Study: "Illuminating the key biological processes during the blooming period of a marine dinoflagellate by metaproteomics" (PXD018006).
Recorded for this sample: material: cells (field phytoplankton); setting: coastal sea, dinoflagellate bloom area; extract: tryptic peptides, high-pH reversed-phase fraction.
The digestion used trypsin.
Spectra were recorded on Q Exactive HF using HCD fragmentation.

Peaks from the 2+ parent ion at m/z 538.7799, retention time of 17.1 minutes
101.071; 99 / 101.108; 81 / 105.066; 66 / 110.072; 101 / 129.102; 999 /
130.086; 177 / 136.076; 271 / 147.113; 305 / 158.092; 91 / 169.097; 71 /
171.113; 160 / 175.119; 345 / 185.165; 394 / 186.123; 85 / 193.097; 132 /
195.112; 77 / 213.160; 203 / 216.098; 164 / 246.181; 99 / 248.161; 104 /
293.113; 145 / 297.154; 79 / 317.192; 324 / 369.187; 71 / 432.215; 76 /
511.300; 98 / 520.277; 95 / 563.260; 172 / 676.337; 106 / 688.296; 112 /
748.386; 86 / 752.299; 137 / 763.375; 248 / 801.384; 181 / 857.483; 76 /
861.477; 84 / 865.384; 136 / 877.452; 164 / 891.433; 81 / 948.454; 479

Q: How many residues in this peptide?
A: Its length is 10 residues.

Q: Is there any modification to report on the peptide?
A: Nope.

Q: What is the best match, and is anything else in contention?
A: KGQSIMDAAR
How sure: 0.99

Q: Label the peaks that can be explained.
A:
101.07	imm Q
101.11	a1
158.09	y1-NH3
169.10	b2-NH3
175.12	y1
186.12	b2
297.15	b3-NH3
317.19	y3
432.22	y4
563.26	y5
676.34	y6
763.38	y7
891.43	y8
948.45	y9

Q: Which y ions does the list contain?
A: y1, y3, y4, y5, y6, y7, y8 and y9.

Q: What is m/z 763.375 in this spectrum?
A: m/z 763.375 is due to y7, that is, the last 7 residues (SIMDAAR), charge 1+.

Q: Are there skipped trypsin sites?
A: 1 found, after K1.